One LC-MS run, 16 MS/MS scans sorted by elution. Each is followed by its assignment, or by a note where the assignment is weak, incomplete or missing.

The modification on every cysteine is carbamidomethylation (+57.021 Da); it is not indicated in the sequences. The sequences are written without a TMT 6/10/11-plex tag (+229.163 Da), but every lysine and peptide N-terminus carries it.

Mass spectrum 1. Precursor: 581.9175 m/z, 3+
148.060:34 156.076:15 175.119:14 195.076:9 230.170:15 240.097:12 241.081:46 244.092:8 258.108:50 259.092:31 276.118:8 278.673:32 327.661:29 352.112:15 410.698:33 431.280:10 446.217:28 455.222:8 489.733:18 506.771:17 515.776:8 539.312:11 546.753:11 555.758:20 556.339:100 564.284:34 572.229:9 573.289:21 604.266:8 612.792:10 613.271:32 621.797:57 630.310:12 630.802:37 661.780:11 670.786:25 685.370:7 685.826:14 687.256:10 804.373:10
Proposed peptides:
1. SRT[Phospho]PSASNDDQQE	65%
2. S[Phospho]RTPSASNDDQQE	30%
Assigned peaks, assuming the first:
556.339 b3-H3PO4
621.797 b10-H3PO4²⁺
258.108 y2-H2O
564.284 b9-H3PO4²⁺
148.060 y1
410.698 b5-H2O²⁺
613.271 b9²⁺
278.673 b3-H3PO4²⁺
259.092 y2-NH3
327.661 b3²⁺
446.217 b6-H2O²⁺
670.786 b10²⁺
555.758 b8²⁺
489.733 b7-H2O²⁺
506.771 b8-H3PO4²⁺
230.170 intact tag
685.826 b11-H3PO4²⁺
546.753 b8-H2O²⁺
661.780 b10-H2O²⁺
572.229 int PSASND
604.266 b9-H2O²⁺
455.222 b6²⁺
276.118 y2
244.092 int DQ

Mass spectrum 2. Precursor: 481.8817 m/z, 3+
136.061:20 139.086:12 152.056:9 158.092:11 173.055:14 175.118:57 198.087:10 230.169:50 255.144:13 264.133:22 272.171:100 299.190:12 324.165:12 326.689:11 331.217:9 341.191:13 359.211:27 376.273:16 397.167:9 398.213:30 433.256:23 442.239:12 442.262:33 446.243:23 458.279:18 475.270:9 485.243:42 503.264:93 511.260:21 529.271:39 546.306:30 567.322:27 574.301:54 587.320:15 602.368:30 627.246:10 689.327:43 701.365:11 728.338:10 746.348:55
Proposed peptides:
1. ESGADGASTS[Phospho]PR	95%
Assigned peaks:
272.171 y2
503.264 b3
175.118 y1
746.348 b6
574.301 b4
230.169 intact tag
689.327 b5
529.271 y5-H3PO4
546.306 a4
359.211 b1
446.243 b2
173.055 int DG
341.191 y3-H3PO4
255.144 y2-NH3
442.239 y4-H3PO4
158.092 y1-NH3
627.246 y5
728.338 b6-H2O
331.217 a1
475.270 a3

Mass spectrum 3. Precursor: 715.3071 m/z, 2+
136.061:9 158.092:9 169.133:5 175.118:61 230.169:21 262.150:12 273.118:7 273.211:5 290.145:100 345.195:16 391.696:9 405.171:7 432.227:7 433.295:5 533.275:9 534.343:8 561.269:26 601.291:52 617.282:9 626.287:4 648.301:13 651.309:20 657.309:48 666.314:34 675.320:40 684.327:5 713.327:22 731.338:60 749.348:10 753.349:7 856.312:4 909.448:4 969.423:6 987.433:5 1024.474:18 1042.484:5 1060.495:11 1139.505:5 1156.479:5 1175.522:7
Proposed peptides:
1. DSEST[Phospho]PVDDR	99%
Assigned peaks:
290.145 y2
175.118 y1
731.338 b5-H3PO4
601.291 y5
666.314 prec-H3PO4²⁺
561.269 b3
230.169 intact tag
345.195 b1
648.301 b4
533.275 a3
158.092 y1-NH3
432.227 b2
273.118 y2-NH3
405.171 y3
1042.484 b8-H3PO4
684.327 y6-H3PO4
987.433 y9-H3PO4

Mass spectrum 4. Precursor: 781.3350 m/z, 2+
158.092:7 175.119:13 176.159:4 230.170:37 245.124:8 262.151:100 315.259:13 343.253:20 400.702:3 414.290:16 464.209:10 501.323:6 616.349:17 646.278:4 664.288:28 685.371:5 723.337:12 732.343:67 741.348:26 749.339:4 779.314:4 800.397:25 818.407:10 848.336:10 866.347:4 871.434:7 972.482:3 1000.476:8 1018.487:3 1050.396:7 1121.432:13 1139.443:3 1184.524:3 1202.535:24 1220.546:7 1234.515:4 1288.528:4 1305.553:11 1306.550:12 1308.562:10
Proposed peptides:
1. LASDS[Phospho]DAESDSR	99%
Assigned peaks:
262.151 y2
732.343 prec-H3PO4²⁺
230.170 intact tag
664.288 y6
800.397 b6-H3PO4
1202.535 b10-H3PO4
343.253 b1
616.349 b4
414.290 b2
175.119 y1
1121.432 y11-H3PO4
315.259 a1
464.209 y4
848.336 y8-H3PO4
245.124 y2-NH3
1000.476 b8-H3PO4
158.092 y1-NH3
871.434 b7-H3PO4
1050.396 y10-H3PO4
501.323 b3
685.371 b5-H3PO4
779.314 y7
646.278 y6-H2O

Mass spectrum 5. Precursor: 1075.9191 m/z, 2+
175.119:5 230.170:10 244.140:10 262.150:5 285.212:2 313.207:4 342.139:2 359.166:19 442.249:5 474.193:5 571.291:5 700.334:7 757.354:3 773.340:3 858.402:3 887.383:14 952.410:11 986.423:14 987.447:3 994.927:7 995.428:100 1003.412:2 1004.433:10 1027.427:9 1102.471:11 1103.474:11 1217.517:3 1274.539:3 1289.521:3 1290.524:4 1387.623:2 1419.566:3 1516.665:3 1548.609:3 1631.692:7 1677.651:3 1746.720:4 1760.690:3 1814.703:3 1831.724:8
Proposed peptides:
1. M[Oxidation]EEEGTEDNGLEDDS[Phospho]R	90%
Assigned peaks:
359.166 y3-H3PO4
887.383 y8-H3PO4
1103.474 b8-CH4SO M+1
1102.471 b8-CH4SO
230.170 intact tag
244.140 y2-H3PO4
700.334 b4-CH4SO
175.119 y1
442.249 b2-CH4SO
474.193 y4-H3PO4
571.291 b3-CH4SO
757.354 b5-CH4SO
987.447 b7-CH4SO
1677.651 b13-NH3
1289.521 y12-H3PO4
773.340 y7-H3PO4
858.402 b6-CH4SO

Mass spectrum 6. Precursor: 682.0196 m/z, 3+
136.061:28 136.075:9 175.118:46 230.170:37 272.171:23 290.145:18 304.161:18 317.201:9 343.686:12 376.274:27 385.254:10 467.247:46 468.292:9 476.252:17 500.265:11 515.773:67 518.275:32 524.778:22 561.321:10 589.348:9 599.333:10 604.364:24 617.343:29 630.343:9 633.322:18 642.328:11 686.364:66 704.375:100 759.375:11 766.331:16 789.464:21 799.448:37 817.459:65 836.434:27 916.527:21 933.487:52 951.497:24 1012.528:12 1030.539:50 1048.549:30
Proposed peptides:
1. SNSVSLVPPGSSHT[Phospho]LPR	80%
2. SNSVSLVPPGSS[Phospho]HTLPR	10%
3. SNSVSLVPPGS[Phospho]SHTLPR	5%
Assigned peaks, assuming the first:
704.375 b5
515.773 y10-H3PO4²⁺
686.364 b5-H2O
817.459 b6
933.487 y9-H3PO4
1030.539 y10-H3PO4
467.247 y9-H3PO4²⁺
175.118 y1
799.448 b6-H2O
230.170 intact tag
518.275 b3
617.343 b4
836.434 y8-H3PO4
272.171 y2
789.464 a6
916.527 b7
500.265 b3-H2O
599.333 b4-H2O
385.254 y3
468.292 y4-H3PO4
317.201 b1
589.348 a4

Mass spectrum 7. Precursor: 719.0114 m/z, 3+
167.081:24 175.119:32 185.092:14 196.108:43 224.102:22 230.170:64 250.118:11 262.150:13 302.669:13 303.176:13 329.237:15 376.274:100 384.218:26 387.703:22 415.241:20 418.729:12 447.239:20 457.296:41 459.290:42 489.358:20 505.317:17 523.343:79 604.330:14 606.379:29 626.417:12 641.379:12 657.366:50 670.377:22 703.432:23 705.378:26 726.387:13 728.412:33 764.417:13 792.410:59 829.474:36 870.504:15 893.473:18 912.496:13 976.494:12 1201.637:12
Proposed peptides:
1. VQM[Oxidation]TSPSSTGS[Phospho]PM[Oxidation]FK	98%
Assigned peaks:
376.274 y1
523.343 y2
230.170 intact tag
792.410 b5
457.296 b2
728.412 b5-CH4SO
606.379 y3-CH4SO
384.218 y4²⁺
705.378 b4
167.081 int SP-H2O
703.432 y4-CH4SO
670.377 y3
447.239 y6-H3PO4²⁺
893.473 y6-H3PO4
329.237 b1
185.092 int SP
604.330 b3
764.417 a5
912.496 b7-CH4SO
976.494 b7
641.379 b4-CH4SO
418.729 y5-H3PO4²⁺

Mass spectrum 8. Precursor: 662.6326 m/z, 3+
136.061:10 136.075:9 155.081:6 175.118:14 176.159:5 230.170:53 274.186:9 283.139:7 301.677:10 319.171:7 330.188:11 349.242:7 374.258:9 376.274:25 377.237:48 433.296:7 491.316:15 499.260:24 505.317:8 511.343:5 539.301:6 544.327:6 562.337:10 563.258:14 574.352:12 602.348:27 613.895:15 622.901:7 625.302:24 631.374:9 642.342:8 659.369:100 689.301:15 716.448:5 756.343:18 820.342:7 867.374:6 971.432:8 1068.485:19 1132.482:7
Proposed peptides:
1. FPQGPPSQMGS[Phospho]PM[Oxidation]GSR	99%
Assigned peaks:
659.369 b4
230.170 intact tag
377.237 b1
602.348 b3
499.260 y5-CH4SO
756.343 y15-H3PO4²⁺
689.301 y7-H3PO4
563.258 y5
175.118 y1
574.352 a3
631.374 a4
642.342 b4-NH3
319.171 y3
349.242 a1
820.342 y8-H3PO4
283.139 int PQG
1132.482 y11-H3PO4
155.081 int GP

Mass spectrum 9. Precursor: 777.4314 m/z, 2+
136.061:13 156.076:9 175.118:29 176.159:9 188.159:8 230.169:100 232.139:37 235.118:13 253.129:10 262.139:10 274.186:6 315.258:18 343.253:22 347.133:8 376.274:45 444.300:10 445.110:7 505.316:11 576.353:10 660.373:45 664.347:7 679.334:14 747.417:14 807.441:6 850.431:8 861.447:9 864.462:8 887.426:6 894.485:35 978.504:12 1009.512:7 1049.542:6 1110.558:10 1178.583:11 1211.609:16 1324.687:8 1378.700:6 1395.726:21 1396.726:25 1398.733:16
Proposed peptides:
1. LTTDFGNAEK	99%
Assigned peaks:
230.169 intact tag
660.373 b4
376.274 y1
894.485 y6
343.253 b1
315.258 a1
1211.609 y9
747.417 y5
978.504 b7
505.316 y2
1178.583 b9
444.300 b2
1110.558 y8
576.353 y3
864.462 b6
1009.512 y7
1049.542 b8
807.441 b5

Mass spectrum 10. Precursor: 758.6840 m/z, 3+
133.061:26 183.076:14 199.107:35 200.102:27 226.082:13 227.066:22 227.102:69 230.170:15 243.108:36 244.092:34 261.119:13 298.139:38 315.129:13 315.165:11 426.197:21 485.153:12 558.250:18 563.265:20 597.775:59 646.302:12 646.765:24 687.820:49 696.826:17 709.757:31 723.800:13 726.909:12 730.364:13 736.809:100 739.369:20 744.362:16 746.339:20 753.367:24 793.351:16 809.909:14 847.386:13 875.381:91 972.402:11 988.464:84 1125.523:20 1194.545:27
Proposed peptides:
1. EEEEEIHS[Phospho]PTLLPEAQN	99%
Assigned peaks:
736.809 b10-H2O²⁺
875.381 b5
988.464 b6
227.102 int PE
597.775 b8-H3PO4²⁺
298.139 int PEA
243.108 y2-H2O
199.107 int PT
244.092 y2-NH3
1194.545 b8-H3PO4
200.102 int AQ
133.061 y1
646.765 b8²⁺
753.367 b11-H3PO4²⁺
426.197 int PEAQ
1125.523 b7
563.265 b7²⁺
746.339 b4
558.250 y5
696.826 b10-H3PO4²⁺
793.351 b11-H2O²⁺
230.170 intact tag
809.909 b12-H3PO4²⁺
847.386 a5
315.129 y3-NH3
261.119 y2
646.302 b9-H3PO4²⁺

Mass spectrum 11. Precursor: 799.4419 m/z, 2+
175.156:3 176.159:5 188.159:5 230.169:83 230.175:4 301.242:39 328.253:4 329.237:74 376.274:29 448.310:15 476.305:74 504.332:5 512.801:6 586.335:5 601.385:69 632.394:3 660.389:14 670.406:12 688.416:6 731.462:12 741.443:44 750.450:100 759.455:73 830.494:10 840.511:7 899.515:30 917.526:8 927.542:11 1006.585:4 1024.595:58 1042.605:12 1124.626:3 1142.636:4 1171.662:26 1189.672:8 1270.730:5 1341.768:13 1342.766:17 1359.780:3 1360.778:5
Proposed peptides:
1. VFPSVAS[Phospho]PQK	99%
Assigned peaks:
750.450 prec-H3PO4²⁺
230.169 intact tag
476.305 b2
329.237 b1
759.455 b5
601.385 y3
1024.595 y8-H3PO4
741.443 b5-H2O
301.242 a1
899.515 b7-H3PO4
376.274 y1
1171.662 y9-H3PO4
448.310 a2
660.389 b4
731.462 a5
670.406 y4-H3PO4
927.542 y7-H3PO4
830.494 b6
840.511 y6-H3PO4
512.801 y8-H3PO4²⁺
504.332 y2
586.335 y9-H3PO4²⁺
1124.626 b9-H3PO4
632.394 a4

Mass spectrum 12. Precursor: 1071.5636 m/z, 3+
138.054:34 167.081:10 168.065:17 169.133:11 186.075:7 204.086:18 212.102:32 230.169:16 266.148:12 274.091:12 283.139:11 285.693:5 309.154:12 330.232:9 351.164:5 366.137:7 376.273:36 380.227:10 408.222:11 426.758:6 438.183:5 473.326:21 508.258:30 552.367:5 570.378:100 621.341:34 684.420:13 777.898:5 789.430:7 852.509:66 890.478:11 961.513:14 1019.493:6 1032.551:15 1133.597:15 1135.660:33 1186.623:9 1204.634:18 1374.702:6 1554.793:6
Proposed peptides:
1. YDIPATAATATS[Phospho]PTPNPVPSVPANPPK	75%
2. YDIPATAATATSPT[Phospho]PNPVPSVPANPPK	20%
Assigned peaks, assuming the first:
570.378 y3
852.509 y6
376.273 y1
621.341 b3
1135.660 y9
212.102 int PN
508.258 b2
473.326 y2
1204.634 b10
230.169 intact tag
1032.551 b8
1133.597 b9
961.513 b7
684.420 y4
309.154 int PNP
408.222 int PNPV
890.478 b6
283.139 int PAN
1186.623 b10-H2O
789.430 b5
1374.702 b12-H3PO4
426.758 y6²⁺
552.367 y3-H2O
285.693 y3²⁺

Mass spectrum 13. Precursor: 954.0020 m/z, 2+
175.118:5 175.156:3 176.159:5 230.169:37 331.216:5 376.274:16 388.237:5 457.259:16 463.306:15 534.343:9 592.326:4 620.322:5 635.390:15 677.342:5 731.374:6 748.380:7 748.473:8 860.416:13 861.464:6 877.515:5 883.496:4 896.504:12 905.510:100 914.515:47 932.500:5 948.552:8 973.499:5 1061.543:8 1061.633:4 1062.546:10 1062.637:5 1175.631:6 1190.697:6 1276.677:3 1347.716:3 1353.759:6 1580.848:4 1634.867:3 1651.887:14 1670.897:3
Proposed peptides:
1. TGS[Phospho]YGALAEITASK	99%
Assigned peaks:
230.169 intact tag
457.259 b3-H3PO4
376.274 y1
463.306 y2
635.390 y4
1062.546 b9-H3PO4 M+1
534.343 y3
948.552 y7
748.473 y5
1061.543 b9-H3PO4
748.380 b6-H3PO4
861.464 b7-H3PO4
331.216 b1
620.322 b4-H3PO4
1062.637 y8 M+1
388.237 b2
877.515 y6
677.342 b5-H3PO4
932.500 b8-H3PO4
1061.633 y8

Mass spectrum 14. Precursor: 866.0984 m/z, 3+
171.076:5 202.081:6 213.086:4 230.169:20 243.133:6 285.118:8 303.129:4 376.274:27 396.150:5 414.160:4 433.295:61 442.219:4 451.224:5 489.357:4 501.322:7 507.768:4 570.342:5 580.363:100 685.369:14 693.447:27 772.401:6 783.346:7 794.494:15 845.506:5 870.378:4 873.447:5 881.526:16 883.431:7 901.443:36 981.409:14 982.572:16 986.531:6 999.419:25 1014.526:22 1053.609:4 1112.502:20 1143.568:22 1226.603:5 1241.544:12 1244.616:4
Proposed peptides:
1. GTLS[Phospho]DSEIETNSATSTIFGK	98%
Assigned peaks:
580.363 y3
433.295 y2
901.443 b7-H3PO4
376.274 y1
693.447 y4
999.419 b7
1014.526 b8-H3PO4
1143.568 b9-H3PO4
1112.502 b8
230.169 intact tag
881.526 y6
982.572 y7
794.494 y5
685.369 b5-H3PO4
981.409 b7-H2O
1241.544 b9
285.118 int TNS-H2O
501.322 b3
783.346 b5
772.401 b6-H3PO4
202.081 int NS
243.133 int EI
570.342 b4-H3PO4
1244.616 b10-H3PO4
870.378 b6
1053.609 y8
303.129 int TNS

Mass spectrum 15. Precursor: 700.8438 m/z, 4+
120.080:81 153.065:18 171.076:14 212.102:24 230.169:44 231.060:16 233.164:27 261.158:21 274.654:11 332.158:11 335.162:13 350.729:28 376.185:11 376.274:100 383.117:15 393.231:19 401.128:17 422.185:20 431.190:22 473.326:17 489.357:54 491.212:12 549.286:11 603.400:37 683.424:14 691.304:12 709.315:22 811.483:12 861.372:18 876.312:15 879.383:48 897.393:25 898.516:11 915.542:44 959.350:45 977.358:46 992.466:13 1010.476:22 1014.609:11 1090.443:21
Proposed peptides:
1. YSS[Phospho]CSTIFLDDSTVSQPNLK	50%
2. YS[Phospho]SCSTIFLDDSTVSQPNLK	45%
Assigned peaks, assuming the first:
376.274 y1
120.080 Imm-F
489.357 y2
977.358 b6-H2O
915.542 y6
230.169 intact tag
603.400 y3
350.729 y4²⁺
233.164 int IF-CO
897.393 b6-H3PO4
212.102 int PN
1010.476 b7-H3PO4
709.315 b4-H3PO4
1090.443 b7-H2O
261.158 int IF
393.231 b1
231.060 int DD
876.312 b5-H2O
683.424 y4-NH3
811.483 y5-NH3
491.212 int FLDD
376.185 int FLD
549.286 b3-H3PO4
898.516 y6-NH3
1014.609 y7

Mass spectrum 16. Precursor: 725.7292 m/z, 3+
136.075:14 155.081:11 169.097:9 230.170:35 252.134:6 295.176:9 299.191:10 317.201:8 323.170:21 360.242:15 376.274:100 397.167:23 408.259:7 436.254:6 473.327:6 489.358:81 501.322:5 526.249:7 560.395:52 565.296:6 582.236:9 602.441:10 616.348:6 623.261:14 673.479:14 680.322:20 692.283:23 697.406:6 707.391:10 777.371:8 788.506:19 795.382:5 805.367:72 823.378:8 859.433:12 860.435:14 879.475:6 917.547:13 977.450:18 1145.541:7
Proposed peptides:
1. S[Phospho]PESLPGPALEDIAIK	99%
Assigned peaks:
376.274 y1
489.358 y2
805.367 b5-H2O
560.395 y3
230.170 intact tag
692.283 b4-H2O
397.167 b1
323.170 int PGPA
788.506 y5
977.450 b7
623.261 b3
673.479 y4
917.547 y6
155.081 int PG
169.097 int PA
823.378 b5
526.249 int PALED
1145.541 b9
436.254 int PGPAL
252.134 int PGP
879.475 b7-H3PO4
565.296 int PGPALE
795.382 a5

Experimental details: Organism(s): Homo sapiens. The study compares the proteome and phosphoproteome of the K562 chronic myeloid leukemia cell line with an imatinib-resistant derivative (ImR), cultured with or without imatinib, to find mediators of tyrosine kinase inhibitor resistance. Further TMT plexes compare ImR cells with LIN28A shRNA knockdown against scrambled control, and K562 cells overexpressing LIN28A against empty vector. Each run is a high-pH fraction of one multiplexed TMT-11plex pool, so conditions are mixed within each run. SP3 cleanup, LysC/trypsin digestion, TMT-11plex labelling with pervanadate-treated pTyr booster channel; SH2-superbinder pTyr enrichment then Ti4+-IMAC pSer/pThr enrichment; high-pH reversed-phase fractionation; nanoLC C18 on a Q Exactive Plus in DDA mode. Conditions of this sample: material: cells; medium: IMDM with GlutaMAX and 10% fetal bovine serum; extract: pSer/pThr phosphopeptides (Ti4+-IMAC). Enzymatic digestion was performed using trypsin. Measured on Q Exactive Plus (HCD).